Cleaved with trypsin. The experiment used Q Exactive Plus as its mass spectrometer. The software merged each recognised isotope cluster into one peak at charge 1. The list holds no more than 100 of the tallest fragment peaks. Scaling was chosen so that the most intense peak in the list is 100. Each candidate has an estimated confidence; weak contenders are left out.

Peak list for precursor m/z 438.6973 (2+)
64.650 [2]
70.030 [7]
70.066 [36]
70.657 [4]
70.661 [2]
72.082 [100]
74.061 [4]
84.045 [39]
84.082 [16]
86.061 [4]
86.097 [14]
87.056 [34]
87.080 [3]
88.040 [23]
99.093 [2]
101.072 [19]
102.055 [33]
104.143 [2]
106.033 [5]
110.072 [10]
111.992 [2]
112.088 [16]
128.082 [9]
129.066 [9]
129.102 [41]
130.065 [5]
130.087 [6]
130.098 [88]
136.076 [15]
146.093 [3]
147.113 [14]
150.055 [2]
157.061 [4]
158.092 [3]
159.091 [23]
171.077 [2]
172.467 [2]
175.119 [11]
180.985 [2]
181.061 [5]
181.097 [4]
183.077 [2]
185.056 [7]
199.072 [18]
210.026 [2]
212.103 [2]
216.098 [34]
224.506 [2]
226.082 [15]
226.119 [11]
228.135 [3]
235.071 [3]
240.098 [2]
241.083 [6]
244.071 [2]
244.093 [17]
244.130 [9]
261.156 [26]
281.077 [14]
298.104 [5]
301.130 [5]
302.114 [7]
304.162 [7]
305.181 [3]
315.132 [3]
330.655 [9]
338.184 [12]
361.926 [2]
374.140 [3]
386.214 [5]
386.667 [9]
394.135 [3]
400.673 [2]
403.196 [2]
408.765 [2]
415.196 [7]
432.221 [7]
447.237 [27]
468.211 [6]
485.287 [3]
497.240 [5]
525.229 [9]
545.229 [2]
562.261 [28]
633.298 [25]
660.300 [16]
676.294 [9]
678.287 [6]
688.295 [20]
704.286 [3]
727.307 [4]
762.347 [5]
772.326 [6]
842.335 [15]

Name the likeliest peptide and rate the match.
1. NEADWNK (0.99)

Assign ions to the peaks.
129.102: y1-H2O+ | 84.045: imm E-H2O | 87.056: a1+ | 216.098: a2+ | 102.055: imm E | 562.261: y4+ | 447.237: y3+ | 261.156: y2+ | 633.298: y5+ | 88.040: imm D | 159.091: imm W | 244.093: b2+ | 84.082: imm K-NH3 | 226.082: b2-H2O+ | 147.113: y1+ | 244.130: y2-NH3+ | 130.087: y1-NH3+ | 298.104: b3-NH3+ | 762.347: y6+ | 315.132: b3+ | 545.229: y4-NH3+

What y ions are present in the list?
y1, y2, y3, y4, y5 and y6.

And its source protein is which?
Tetratricopeptide repeat protein (SAMN05444388_109159, A0A1M5S7X6), residues 290 to 296.

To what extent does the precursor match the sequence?
theoretical_mz=438.6959; error=+3.1 ppm.

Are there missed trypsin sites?
Zero.